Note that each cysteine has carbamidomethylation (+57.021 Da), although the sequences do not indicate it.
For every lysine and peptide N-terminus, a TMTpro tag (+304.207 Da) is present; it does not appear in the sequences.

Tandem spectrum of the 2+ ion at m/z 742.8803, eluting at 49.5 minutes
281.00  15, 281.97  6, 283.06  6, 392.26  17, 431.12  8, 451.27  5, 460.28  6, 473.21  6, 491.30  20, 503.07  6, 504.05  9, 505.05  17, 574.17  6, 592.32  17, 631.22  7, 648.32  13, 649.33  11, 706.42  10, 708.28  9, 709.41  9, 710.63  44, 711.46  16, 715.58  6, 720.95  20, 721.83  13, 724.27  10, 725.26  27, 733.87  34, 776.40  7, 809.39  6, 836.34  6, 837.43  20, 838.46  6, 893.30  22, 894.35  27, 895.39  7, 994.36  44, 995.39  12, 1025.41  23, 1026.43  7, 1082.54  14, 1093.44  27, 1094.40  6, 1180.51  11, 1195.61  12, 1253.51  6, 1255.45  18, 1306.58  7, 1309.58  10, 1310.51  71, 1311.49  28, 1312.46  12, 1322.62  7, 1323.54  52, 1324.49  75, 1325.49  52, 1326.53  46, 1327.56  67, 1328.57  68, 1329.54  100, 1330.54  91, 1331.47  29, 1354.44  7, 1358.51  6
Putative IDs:
1. SVTGGMGMGLDR: 99%
Mods: only the fixed ones
Molecular formula: C54[13C]7H106N16[15N]2O20S2
Calculated mass: 1483.7448 Da
Mass error: +0.9 ppm
Intensity explained: 34%
Bonds covered: 11 of 11
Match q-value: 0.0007
Protein match: Myelin expression factor 2 (MYEF2, Q9P2K5)
Protein positions: 468-479
Protein's organism: Homo sapiens
Measured neutral mass: 1483.746 Da
Order taken from the database: none
Ions assigned: 392.26 = b1, 460.28 = y4, 473.21 = b2-H2O, 491.30 = b2, 592.32 = b3, 648.32 = y6, 649.33 = b4, 706.42 = b5, 733.87 = precursor-H2O++, 809.39 = a6, 836.34 = y8, 837.43 = b6, 838.46 = b6 isotope, 893.30 = y9, 894.35 = b7, 895.39 = b7 isotope, 994.36 = y10, 995.39 = y10 isotope, 1025.41 = b8, 1026.43 = b8 isotope, 1082.54 = b9, 1093.44 = y11, 1094.40 = y11 isotope, 1195.61 = b10, 1310.51 = b11, 1311.49 = b11 isotope

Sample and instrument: The sample is from Homo sapiens. Sample details: material: retina (macular punch inferior to fovea); mixed in multiplex: post-mortem interval 12 h and 18 h, 7 donors; fraction: high pH fraction 23% acetonitrile. Digestion: trypsin. The spectra come from Orbitrap Eclipse, and fragmentation was by CID. Expect fragment mass errors of up to 0.5 m/z.